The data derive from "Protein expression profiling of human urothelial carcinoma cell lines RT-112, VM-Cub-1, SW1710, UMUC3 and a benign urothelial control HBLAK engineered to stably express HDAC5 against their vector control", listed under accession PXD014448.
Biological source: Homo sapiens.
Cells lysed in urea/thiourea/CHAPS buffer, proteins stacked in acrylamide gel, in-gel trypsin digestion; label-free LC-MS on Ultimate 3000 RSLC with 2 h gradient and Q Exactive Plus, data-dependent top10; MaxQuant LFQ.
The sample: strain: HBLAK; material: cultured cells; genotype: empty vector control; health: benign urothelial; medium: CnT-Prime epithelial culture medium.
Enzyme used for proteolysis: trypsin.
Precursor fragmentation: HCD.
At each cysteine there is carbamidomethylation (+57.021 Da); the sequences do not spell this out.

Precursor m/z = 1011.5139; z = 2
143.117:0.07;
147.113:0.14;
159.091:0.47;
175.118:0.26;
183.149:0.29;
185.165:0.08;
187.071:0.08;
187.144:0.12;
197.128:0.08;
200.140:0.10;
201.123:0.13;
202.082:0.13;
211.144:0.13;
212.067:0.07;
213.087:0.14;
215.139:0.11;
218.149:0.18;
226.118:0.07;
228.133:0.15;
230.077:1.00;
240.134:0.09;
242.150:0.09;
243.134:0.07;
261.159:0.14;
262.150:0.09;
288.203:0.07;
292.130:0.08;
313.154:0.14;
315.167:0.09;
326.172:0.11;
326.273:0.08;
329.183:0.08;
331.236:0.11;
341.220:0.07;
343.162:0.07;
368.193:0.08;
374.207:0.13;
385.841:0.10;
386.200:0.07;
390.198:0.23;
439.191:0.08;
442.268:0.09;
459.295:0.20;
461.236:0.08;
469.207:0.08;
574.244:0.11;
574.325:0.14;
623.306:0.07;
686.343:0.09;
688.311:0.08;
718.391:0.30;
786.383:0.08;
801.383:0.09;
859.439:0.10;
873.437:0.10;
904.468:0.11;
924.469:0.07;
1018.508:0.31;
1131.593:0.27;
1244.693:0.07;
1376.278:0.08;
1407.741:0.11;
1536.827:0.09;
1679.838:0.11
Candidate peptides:
1. DNIGSQYLLNWCVQIAK, 0.99
Modifications: only the fixed ones
Chemical formula: C90H140N24O27S
Calculated monoisotopic mass: 2021.0040 Da
Matched intensity: 54%
Bond coverage: 12 of 16
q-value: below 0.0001
Organism: Homo sapiens
Measured neutral mass: 2021.013 Da
Fragment assignments: 147.113 -> y1 | 159.091 -> imm. W | 200.140 -> y2-H2O | 201.123 -> y2-NH3 | 202.082 -> a2 | 212.067 -> b2-H2O | 218.149 -> y2 | 228.133 -> internal-NI | 230.077 -> b2 | 242.150 -> internal-QI | 292.130 -> internal-QY | 315.167 -> a3 | 331.236 -> y3 | 341.220 -> internal-LLN | 343.162 -> b3 | 386.200 -> internal-IGSQ | 442.268 -> y4-NH3 | 459.295 -> y4 | 469.207 -> b5-H2O | 574.244 -> internal-LNWC | 718.391 -> y6 | 904.468 -> y7 | 1018.508 -> y8 | 1131.593 -> y9 | 1244.693 -> y10 | 1407.741 -> y11 | 1679.838 -> y14